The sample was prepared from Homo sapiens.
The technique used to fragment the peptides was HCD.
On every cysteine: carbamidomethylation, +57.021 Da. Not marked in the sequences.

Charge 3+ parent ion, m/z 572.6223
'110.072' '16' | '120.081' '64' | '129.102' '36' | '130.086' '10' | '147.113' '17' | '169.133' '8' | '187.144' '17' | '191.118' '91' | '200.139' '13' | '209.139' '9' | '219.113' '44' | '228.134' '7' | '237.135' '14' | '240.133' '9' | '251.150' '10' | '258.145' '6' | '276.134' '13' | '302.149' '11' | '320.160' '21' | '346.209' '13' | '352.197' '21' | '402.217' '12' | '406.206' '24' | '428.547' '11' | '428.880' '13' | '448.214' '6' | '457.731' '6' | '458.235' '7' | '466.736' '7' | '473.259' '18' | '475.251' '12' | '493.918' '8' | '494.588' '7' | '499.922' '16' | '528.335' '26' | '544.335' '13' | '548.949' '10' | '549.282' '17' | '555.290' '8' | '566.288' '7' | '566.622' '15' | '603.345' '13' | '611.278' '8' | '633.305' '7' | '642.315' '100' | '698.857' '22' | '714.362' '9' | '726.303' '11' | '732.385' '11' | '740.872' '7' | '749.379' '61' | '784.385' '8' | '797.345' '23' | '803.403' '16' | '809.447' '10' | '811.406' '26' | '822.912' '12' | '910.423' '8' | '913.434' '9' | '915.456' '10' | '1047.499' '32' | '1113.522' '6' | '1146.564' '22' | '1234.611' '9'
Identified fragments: 147.113 [y1 +K] | 346.209 [y3 +AQ] | 475.251 [y4 +E] | 603.345 [y5 +K] | 732.385 [y6 +E] | 402.217 [y7^2 +A] | 466.736 [y8^2 +E] | 1047.499 [y9 +D] | 1146.564 [y10 +V] | 642.315 [y11^2 +H] | 698.857 [y12^2 +I] | 749.379 [y13^2 +T] | 499.922 [y13^3] | 822.912 [y14^2 +F] | 548.949 [y14^3] | 219.113 [b2 +AF] | 320.160 [b3 +T] | 913.434 [b8] | 1113.522 [b10 +AE] | 129.102 [y1-18] | 130.086 [y1-17] | 258.145 [y2-17] | 457.731 [y8-18^2] | 633.305 [y11-18^2] | 740.872 [y13-17^2] | 302.149 [b3-18] | 448.214 [b8-18^2] | 191.118 [a2] | 566.622 [precursor-18^3] | 209.139 [internal HV-28] | 237.135 [internal HV] | 251.150 [internal IH] | 352.197 [internal TIH] | 110.072 [immonium H] | 120.081 [immonium F] | 458.235 [y8-18^2 13C] | 549.282 [y14^3 13C]
Candidate peptides:
  AFTIHVDEAEKEAQK (near certain)
Modifications: none
Elemental formula: C75H118N20O26
Explained intensity: 70%
Cleavages seen: 13 of 14
Source protein: Cyclin-A2 (CCNA2, P20248)